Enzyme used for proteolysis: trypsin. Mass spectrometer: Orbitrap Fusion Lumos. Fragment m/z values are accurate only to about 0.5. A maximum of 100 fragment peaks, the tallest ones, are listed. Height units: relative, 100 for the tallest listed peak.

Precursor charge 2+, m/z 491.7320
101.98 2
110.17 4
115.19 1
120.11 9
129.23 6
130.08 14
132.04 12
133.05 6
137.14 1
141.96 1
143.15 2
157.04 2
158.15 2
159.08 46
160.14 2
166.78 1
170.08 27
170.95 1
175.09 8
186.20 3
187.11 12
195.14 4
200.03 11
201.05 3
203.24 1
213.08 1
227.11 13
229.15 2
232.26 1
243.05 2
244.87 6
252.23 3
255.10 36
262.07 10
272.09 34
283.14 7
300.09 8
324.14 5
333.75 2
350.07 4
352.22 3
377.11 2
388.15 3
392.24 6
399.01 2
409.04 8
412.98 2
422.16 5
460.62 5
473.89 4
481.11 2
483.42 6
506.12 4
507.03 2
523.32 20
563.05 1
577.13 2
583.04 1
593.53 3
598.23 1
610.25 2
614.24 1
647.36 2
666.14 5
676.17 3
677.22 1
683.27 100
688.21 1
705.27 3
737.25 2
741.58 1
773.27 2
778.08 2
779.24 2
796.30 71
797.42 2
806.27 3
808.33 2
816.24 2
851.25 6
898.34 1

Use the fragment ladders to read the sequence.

Precursor neutral mass is 981.449 Da (m/z 491.7320, charge state 2+).

y series, read from the C-terminus, starting from water plus a proton (19.018):
y1 175.09: +156.07 = R
y2 262.07: +86.98 = S
y3 409.04: +146.97 = F
y4 523.32: +114.28 = N
y5 683.27: +159.95 = C(+57.02)
y6 796.30: +113.03 = L/I
Delta (MH+ - last y): 186.16 = W

Reading the b ions from the N-terminus, with a proton (1.007) as the start:
b2 300.09: +299.08 = a gap (could be L/I + W, in either order)
b ion 808.33: +508.24 = a gap (residues unknown)
Remaining mass between the last b ion and MH+ - H2O: 156.12 = R

The matched peptide is WLC(cam)NFSR, calculated mass 981.449 Da. The masses do not tell L from I, so that choice is not read from the ladders.

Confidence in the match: 99%
Ion assignments:
imm. F 120.11
y1-H2O 157.04
y1 175.09
y2 262.07
a2 272.09
b2 300.09
y3-NH3 392.24
y3 409.04
y4-NH3 506.12
y4 523.32
y5-NH3 666.14
y5 683.27
y6 796.30
y6 iso1 797.42
b6 808.33